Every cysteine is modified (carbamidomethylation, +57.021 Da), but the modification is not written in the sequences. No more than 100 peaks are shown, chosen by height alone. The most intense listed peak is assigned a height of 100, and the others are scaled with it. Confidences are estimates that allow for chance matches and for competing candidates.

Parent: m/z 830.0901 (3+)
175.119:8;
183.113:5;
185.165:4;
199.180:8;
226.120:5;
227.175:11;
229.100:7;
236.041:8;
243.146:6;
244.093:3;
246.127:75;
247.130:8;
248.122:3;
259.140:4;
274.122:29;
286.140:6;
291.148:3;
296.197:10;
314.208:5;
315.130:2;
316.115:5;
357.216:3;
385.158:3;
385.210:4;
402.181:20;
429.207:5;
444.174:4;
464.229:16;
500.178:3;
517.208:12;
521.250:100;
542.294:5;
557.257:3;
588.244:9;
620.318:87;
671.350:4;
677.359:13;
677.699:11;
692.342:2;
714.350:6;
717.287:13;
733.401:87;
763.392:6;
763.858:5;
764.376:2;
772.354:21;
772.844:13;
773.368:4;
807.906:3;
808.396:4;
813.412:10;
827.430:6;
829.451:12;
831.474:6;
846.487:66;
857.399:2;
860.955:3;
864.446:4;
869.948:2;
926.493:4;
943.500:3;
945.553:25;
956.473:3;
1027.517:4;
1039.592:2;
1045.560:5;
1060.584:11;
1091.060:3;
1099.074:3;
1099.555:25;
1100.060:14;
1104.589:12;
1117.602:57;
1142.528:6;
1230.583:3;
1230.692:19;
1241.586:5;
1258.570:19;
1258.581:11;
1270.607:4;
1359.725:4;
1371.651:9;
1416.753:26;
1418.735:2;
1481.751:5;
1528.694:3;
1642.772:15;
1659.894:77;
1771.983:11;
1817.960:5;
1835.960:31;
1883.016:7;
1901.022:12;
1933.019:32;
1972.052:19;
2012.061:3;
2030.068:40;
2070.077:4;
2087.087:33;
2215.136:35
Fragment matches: 521.250 y5 | 620.318 y6 | 733.401 y7 | 246.127 a2 | 846.487 y8 | 1117.602 y11 | 2215.136 y21 | 2087.087 y20 | 274.122 b2 | 1416.753 y14 | 945.553 y9 | 1099.555 y21-NH3²⁺ | 772.354 b14²⁺ | 402.181 b3 | 1230.692 y12 | 1972.052 y19 | 1258.570 b11 | 464.229 y4 | 1642.772 b15 | 1100.060 y21-NH3²⁺ 13C | 717.287 b6 | 517.208 b4 | 1901.022 y18 | 1060.584 y10 | 1771.983 y17 | 227.175 int(LL) | 588.244 b5 | 1371.651 b12 | 199.180 int(LL-CO) | 175.119 y1 | 247.130 a2 13C | 1883.016 y18-H2O | 243.146 int(NK) | 286.140 int(IGD) | 429.207 int(NKGE) | 316.115 int(DAE) | 385.210 int(IGDV) | 259.140 y2-NH3 | 444.174 int(QDAE) | 1359.725 y13 | 1099.074 y21-H2O²⁺ | 244.093 int(QD) | 385.158 b3-NH3 | 500.178 b4-NH3 | 1230.583 a11 | 315.130 int(QDA)
Sequence: CLQDAEINKGEIGDVLLVGGMTR [0.99]
Mods: only the fixed ones | Calculated mass: 2487.2461 Da | Mass error: +0.9 ppm | Source protein: Stress-70 protein, mitochondrial (NEMVEDRAFT_v1g86017, A7RLN7) | Position in protein: 328-350 | Measured neutral mass: 2487.248 Da | Order not fixed by the main ion series: C1-L2, I7-K9, G20-T22

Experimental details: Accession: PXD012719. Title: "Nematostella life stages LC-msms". Derived from Nematostella vectensis. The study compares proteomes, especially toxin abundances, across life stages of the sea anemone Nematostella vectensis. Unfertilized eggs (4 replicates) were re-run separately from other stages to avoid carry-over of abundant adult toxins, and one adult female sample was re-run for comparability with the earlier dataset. Eggs dejellied with cysteine; lysis in 8 M urea/ammonium bicarbonate, DTT/iodoacetamide, trypsin digestion, C18 StageTip desalting; nanoUHPLC 180-min gradient on 50 cm PepMap C18, Q Exactive Plus, data-dependent top-15 HCD. Digestion was done with trypsin. Multiply charged fragments may be listed at their singly charged m/z, since the data were charge-deconvoluted.